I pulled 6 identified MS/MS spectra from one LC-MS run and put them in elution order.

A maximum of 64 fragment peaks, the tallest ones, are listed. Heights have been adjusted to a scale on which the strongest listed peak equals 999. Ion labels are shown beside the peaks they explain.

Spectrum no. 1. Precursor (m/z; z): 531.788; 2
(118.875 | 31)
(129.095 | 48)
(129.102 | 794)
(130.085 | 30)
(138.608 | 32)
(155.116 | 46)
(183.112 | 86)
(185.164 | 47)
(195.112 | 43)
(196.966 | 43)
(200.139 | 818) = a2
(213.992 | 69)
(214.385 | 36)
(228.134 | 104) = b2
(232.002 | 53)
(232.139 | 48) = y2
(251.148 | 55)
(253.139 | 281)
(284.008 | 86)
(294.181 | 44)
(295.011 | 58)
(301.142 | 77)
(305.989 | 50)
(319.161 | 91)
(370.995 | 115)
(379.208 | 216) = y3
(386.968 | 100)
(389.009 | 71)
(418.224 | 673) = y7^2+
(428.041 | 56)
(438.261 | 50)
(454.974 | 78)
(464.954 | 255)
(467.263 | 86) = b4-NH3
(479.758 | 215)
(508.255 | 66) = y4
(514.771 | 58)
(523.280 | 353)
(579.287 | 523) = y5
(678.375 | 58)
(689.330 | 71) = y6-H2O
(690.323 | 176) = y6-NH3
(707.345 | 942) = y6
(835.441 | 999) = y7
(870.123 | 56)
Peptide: NIKQAEFGR
How sure: almost certain, 99%

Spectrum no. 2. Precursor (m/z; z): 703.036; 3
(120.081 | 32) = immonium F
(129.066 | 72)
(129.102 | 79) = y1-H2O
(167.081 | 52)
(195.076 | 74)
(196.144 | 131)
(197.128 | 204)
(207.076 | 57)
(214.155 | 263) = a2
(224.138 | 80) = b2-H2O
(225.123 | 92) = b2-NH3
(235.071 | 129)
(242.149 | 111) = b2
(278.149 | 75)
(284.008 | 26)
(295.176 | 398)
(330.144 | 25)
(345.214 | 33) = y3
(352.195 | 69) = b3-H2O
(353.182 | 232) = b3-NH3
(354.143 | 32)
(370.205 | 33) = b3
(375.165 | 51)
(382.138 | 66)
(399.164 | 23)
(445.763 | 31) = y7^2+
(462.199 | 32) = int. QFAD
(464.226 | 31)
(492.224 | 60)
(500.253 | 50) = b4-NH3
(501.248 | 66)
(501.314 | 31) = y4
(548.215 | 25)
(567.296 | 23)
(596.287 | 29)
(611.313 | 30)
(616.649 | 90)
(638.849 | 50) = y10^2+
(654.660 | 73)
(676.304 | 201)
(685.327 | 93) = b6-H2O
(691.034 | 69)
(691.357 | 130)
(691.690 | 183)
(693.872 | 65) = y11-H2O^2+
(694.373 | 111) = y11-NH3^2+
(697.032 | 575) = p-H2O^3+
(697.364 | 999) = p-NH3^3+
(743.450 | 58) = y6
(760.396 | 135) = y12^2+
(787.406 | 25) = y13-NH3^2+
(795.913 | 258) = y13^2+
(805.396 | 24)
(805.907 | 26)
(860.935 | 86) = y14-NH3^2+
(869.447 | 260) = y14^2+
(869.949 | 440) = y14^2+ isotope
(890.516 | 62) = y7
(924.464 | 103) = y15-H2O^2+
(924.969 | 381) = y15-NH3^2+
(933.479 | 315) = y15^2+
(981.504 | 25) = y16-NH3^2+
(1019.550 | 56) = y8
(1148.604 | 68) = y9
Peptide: QIQFADQKQ[Deamidated]EFNKRPTK
How sure: almost certain, 99%

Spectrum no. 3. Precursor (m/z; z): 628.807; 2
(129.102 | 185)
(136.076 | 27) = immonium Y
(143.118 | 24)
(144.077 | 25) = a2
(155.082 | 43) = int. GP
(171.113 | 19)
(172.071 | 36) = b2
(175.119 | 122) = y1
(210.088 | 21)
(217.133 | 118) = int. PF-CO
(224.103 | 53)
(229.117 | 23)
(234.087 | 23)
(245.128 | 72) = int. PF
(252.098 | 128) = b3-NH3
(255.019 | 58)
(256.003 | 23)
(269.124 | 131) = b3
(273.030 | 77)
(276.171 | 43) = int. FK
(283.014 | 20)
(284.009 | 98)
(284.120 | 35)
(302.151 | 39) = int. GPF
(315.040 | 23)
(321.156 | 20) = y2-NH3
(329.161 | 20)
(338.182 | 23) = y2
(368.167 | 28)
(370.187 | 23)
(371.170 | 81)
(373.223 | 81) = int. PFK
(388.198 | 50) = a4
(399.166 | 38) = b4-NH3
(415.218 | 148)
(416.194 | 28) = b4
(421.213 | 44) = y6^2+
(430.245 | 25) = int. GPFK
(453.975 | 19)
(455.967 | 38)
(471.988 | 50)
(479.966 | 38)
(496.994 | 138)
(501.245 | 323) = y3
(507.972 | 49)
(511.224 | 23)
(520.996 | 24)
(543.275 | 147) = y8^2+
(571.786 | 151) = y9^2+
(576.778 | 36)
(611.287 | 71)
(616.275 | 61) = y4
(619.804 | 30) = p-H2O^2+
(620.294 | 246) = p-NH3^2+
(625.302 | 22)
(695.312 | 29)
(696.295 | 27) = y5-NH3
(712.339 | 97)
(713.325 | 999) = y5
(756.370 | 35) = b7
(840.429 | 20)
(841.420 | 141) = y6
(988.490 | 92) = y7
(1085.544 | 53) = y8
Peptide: NGPFKPN[Deamidated]YYR
How sure: almost certain, 99%

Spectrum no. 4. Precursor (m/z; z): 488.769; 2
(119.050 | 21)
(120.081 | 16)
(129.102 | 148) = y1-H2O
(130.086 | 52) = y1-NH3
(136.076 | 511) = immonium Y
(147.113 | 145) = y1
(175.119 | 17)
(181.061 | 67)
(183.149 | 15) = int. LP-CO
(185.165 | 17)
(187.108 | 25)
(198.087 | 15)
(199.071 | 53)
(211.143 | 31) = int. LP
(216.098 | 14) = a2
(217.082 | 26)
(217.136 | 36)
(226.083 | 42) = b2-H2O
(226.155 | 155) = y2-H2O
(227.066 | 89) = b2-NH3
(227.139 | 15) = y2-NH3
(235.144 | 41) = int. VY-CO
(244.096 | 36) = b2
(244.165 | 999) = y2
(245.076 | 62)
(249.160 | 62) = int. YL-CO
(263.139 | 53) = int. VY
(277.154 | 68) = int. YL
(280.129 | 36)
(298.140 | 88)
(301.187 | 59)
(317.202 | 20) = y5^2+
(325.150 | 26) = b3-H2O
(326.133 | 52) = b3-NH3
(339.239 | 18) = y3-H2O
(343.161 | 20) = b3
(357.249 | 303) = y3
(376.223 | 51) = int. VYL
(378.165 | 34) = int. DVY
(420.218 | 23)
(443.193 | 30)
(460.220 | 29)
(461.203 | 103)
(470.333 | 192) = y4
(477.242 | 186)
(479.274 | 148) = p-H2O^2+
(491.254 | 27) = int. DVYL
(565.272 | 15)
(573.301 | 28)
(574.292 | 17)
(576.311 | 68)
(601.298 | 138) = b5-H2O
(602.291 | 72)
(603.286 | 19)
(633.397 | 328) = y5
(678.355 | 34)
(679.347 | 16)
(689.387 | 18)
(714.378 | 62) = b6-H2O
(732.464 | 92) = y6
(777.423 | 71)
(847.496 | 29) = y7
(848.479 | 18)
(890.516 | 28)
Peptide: QDVYLLPK as its M+1 isotope
How sure: highly likely, 85%

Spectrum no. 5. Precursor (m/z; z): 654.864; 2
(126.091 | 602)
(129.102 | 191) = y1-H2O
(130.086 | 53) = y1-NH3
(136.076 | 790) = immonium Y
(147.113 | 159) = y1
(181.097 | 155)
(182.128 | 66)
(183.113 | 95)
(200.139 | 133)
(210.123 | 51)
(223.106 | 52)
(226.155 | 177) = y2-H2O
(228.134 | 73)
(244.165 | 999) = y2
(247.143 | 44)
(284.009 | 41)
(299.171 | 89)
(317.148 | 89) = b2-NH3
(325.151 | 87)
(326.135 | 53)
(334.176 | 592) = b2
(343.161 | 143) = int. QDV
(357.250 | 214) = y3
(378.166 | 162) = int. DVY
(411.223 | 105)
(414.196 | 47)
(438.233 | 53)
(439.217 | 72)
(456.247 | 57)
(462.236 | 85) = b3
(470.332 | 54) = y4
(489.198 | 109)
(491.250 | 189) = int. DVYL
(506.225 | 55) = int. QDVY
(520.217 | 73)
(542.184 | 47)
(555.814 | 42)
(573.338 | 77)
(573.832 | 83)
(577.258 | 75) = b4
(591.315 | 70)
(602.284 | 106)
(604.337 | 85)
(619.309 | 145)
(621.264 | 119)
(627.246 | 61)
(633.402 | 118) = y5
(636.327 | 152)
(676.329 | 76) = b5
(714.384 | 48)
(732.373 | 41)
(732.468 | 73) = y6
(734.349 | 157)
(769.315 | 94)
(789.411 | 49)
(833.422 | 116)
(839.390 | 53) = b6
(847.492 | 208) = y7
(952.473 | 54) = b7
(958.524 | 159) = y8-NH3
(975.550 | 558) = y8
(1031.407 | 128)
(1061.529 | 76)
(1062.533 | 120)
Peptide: [Acetyl]-YKQDVYLLPK
How sure: almost certain, 99%

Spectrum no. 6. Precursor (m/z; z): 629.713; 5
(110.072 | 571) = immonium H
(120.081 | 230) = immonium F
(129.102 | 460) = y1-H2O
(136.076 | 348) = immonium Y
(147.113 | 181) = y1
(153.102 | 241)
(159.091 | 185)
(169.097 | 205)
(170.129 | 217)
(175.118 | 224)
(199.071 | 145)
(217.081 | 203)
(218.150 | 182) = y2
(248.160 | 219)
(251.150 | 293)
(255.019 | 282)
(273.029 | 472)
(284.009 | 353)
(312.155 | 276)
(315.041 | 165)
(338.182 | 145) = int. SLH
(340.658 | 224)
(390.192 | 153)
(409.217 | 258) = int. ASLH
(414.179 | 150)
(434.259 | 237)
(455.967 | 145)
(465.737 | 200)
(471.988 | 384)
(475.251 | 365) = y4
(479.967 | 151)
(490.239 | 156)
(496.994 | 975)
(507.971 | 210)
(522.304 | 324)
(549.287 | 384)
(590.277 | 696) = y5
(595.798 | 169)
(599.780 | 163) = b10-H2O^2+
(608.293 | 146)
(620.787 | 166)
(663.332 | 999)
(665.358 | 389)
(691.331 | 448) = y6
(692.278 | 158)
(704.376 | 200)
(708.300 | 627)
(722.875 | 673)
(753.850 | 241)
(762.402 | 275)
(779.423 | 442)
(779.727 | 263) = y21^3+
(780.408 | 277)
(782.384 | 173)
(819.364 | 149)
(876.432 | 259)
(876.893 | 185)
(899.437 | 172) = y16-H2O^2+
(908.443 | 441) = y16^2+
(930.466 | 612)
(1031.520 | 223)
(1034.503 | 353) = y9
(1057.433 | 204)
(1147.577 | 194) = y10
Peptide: [Acetyl]-KMDEYVASLHLPTFDAHLTELTDEQAK
How sure: highly likely, 90%

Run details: Organism: Homo sapiens. Proteins were cut into peptides with trypsin. Fragmentation: HCD.